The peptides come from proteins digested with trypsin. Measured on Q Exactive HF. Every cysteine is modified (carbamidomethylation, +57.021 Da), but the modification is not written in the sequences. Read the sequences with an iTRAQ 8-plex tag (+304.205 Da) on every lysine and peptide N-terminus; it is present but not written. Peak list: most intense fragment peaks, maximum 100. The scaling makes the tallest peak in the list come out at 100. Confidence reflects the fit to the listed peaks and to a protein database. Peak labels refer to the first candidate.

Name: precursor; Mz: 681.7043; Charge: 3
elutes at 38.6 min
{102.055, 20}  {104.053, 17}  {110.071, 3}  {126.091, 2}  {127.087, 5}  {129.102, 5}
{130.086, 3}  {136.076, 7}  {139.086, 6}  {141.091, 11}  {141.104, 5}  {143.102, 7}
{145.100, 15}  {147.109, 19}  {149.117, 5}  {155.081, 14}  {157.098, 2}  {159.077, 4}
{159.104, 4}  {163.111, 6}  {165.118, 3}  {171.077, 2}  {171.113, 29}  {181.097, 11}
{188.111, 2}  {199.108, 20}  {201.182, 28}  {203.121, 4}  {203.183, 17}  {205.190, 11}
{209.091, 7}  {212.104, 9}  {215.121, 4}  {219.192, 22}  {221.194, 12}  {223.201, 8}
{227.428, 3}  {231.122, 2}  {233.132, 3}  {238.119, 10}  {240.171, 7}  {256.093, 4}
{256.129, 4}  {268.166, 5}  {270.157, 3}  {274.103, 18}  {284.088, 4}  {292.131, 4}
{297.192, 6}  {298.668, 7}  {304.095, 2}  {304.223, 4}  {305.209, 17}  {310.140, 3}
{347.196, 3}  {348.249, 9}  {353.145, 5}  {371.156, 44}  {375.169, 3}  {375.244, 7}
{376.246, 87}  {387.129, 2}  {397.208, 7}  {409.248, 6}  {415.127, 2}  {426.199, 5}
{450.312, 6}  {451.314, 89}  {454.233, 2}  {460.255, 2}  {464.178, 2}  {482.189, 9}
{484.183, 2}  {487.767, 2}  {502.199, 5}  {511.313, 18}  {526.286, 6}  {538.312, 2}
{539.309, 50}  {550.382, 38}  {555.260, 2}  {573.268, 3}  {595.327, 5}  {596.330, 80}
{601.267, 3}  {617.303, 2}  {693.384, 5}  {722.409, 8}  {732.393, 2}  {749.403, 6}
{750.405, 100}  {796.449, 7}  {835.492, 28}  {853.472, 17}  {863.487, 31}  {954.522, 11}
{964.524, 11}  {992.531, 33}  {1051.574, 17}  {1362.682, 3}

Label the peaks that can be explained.
750.41 (b5), 451.31 (y1), 376.25 (b1), 596.33 (b3), 539.31 (b2), 371.16 (int PTGN[Deamidated]), 550.38 (y2), 992.53 (b7), 863.49 (b6), 171.11 (int GI), 835.49 (a6), 102.06 (imm(E)), 199.11 (int PT), 511.31 (a2), 274.10 (int TGN[Deamidated]), 1051.57 (y7), 853.47 (y5), 104.05 (imm(M)), 305.21 (whole tag), 155.08 (int GP), 954.52 (y6), 181.10 (int PT-H2O), 238.12 (int PTG-H2O), 348.25 (a1), 722.41 (a5), 796.45 (y4), 397.21 (int PGIE), 136.08 (imm(Y)), 526.29 (y7++), 127.09 (int GP-CO), 268.17 (int PGI), 693.38 (b4), 256.13 (int PTG), 256.09 (int TGN[Deamidated]-H2O), 159.08 (int TG), 1362.68 (b11), 732.39 (b5-H2O), 304.10 (int GN[Deamidated]M)

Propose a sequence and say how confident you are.
* AYGPGIEPTGN[Deamidated]MVK (firm, 98%)